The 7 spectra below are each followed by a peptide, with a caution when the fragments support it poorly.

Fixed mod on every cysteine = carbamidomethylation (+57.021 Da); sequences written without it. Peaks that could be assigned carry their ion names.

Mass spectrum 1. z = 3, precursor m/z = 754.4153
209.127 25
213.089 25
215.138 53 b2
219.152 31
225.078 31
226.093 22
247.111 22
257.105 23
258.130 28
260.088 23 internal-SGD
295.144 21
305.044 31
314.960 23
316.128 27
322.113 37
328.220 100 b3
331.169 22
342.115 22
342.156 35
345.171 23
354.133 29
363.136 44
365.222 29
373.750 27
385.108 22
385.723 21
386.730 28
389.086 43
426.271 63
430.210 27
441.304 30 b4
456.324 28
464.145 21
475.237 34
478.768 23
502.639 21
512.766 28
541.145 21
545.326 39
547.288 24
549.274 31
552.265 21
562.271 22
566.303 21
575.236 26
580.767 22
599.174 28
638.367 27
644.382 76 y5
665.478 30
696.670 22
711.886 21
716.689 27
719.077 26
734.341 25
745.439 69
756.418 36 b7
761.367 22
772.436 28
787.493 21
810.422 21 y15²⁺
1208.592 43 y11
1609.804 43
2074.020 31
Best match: TLLINSNLAISGDGFTWLVAR (prob. 0.90)
Modified residues: none
Molecular formula: C103H165N27O30
Calculated monoisotopic mass: 2260.2216 Da
Mass error: +1.1 ppm
Matched intensity: 19%
Backbone bonds with an ion: 7 of 20
Protein match: Small ribosomal subunit protein mS43 (MRP1, P10662)
Protein's organism: Saccharomyces cerevisiae
Precursor neutral mass: 2260.224 Da
Stretches of unproven order: T1-L2, N5-S6, L8-I10, S11-T16, W17-R21

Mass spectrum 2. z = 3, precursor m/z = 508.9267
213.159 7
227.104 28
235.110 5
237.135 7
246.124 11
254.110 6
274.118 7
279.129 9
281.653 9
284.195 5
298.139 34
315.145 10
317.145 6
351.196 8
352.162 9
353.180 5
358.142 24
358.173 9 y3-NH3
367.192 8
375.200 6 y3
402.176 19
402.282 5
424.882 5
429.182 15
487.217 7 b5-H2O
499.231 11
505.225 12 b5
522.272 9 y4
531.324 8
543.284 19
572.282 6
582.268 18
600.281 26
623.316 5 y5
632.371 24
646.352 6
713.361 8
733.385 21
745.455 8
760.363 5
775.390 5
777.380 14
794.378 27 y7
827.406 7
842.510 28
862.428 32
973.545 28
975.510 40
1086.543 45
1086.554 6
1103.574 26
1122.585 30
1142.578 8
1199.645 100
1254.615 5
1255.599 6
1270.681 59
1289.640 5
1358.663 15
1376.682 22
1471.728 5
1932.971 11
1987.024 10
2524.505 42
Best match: TSTTNLLNGTFNNK (prob. 0.90)
Modified residues: none
Molecular formula: C64H105N19O24
Calculated monoisotopic mass: 1523.7580 Da
Mass error: +0.2 ppm
Matched intensity: 7%
Backbone bonds with an ion: 5 of 13
Protein match: Small ribosomal subunit protein uS3m (VAR1, P02381)
Protein's organism: Saccharomyces cerevisiae
Precursor neutral mass: 1523.758 Da
Stretches of unproven order: T1-N5, N8-G9, N12-K14

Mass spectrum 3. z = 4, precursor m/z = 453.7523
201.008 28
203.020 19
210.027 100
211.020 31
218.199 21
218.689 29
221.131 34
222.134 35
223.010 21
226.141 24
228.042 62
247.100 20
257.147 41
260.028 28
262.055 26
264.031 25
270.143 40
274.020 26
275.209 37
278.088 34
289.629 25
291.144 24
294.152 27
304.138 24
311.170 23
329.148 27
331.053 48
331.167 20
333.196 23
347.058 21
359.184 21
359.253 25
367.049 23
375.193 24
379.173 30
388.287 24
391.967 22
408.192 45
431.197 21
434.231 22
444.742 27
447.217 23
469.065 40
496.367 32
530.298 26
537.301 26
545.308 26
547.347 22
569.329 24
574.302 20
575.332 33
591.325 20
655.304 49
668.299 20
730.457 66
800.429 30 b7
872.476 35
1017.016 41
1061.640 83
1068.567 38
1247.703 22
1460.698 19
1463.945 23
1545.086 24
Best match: RETSVINVIIEPGEQK (prob. 0.60)
Precursor neutral mass: 1810.980 Da

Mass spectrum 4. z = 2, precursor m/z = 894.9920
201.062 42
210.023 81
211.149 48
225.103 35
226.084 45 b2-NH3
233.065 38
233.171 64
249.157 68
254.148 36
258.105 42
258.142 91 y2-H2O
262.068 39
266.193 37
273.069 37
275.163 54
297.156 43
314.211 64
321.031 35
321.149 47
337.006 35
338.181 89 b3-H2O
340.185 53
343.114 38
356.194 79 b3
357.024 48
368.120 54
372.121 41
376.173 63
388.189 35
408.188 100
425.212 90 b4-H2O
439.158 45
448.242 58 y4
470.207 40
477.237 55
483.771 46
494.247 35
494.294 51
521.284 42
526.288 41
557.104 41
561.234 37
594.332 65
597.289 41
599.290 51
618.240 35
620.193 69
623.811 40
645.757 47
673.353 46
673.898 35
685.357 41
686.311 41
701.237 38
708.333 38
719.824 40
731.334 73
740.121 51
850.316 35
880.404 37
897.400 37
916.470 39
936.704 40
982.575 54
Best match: QNISLLPVDTLFATEK (prob. 0.60)
Precursor neutral mass: 1787.969 Da

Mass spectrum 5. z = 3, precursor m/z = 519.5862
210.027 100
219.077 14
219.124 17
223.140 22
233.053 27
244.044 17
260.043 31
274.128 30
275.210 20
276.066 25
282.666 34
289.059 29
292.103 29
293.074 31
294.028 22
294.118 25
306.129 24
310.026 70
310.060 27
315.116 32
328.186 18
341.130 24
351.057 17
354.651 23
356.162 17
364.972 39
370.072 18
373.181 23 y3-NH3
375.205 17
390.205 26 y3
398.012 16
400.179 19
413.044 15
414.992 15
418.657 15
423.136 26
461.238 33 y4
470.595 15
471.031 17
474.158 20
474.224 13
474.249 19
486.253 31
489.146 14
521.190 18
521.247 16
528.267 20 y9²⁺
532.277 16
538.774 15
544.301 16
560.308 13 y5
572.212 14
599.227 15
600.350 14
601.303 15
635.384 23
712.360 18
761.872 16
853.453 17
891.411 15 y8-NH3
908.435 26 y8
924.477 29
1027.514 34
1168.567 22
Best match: ILDCFFNSVAENK (prob. 0.90)
Modified residues: only the fixed ones
Molecular formula: C69H105N17O22S
Calculated monoisotopic mass: 1555.7341 Da
Mass error: +1.7 ppm
Matched intensity: 11%
Backbone bonds with an ion: 5 of 12
Protein match: Uncharacterized protein YNR040W (YNR040W, P53736)
Protein's organism: Saccharomyces cerevisiae
Precursor neutral mass: 1555.737 Da
Stretches of unproven order: I1-C4, F6-S8, E11-K13

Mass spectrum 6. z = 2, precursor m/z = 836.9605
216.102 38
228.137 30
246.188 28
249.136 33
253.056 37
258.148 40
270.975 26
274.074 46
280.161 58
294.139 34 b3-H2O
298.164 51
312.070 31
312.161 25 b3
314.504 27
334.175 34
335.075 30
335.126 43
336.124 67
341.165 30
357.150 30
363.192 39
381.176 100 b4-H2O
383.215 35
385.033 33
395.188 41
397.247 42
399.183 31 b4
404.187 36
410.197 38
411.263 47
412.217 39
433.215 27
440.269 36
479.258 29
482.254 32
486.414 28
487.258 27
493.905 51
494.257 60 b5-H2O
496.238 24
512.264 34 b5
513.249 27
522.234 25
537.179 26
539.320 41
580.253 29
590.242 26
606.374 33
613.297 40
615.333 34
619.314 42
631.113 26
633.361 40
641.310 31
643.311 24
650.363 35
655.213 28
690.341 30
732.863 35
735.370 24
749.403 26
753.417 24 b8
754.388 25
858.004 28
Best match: VDPSIIGALNLYDGLI (prob. 0.90)
Modified residues: none
Molecular formula: C77H125N17O24
Calculated monoisotopic mass: 1671.9083 Da
Mass error: -1.1 ppm
Matched intensity: 14%
Backbone bonds with an ion: 4 of 15
Protein match: Calcium-binding protein NCS-1 (FRQ1, Q06389)
Protein's organism: Saccharomyces cerevisiae
Precursor neutral mass: 1671.906 Da
Stretches of unproven order: V1-P3, I6-A8, L9-I16

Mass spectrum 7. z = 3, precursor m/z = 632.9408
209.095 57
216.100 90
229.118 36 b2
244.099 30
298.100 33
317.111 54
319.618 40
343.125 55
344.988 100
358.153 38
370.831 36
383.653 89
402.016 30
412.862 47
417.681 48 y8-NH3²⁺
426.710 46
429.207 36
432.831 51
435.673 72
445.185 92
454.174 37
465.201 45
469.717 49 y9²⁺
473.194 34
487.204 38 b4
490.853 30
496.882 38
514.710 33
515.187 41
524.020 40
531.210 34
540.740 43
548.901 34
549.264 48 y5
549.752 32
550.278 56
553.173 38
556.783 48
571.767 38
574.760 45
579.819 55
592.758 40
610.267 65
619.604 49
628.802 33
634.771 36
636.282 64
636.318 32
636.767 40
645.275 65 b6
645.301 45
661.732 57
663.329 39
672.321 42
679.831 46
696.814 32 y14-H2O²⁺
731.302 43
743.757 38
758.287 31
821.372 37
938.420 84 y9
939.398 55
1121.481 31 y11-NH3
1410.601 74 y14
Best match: DIEEGTNEASSQSSSNNK (prob. 0.90)
Modified residues: none
Molecular formula: C72H117N23O37
Calculated monoisotopic mass: 1895.7981 Da
Mass error: +1.3 ppm
Matched intensity: 17%
Backbone bonds with an ion: 5 of 17
Protein match: Large ribosomal subunit protein mL50 (MRPL13, Q02204)
Protein's organism: Saccharomyces cerevisiae
Precursor neutral mass: 1895.801 Da
Stretches of unproven order: D1-I2, G5-T6, N7-A9, S10-S13, S14-K18

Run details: The sample is from Saccharomyces cerevisiae. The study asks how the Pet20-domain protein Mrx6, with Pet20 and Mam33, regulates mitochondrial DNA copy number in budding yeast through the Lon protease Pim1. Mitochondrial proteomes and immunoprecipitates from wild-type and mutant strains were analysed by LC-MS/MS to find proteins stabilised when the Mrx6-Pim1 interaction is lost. Cleavage enzyme: trypsin. Mass spectrometer: impact II. Note that fragments of known charge are reported as if singly charged.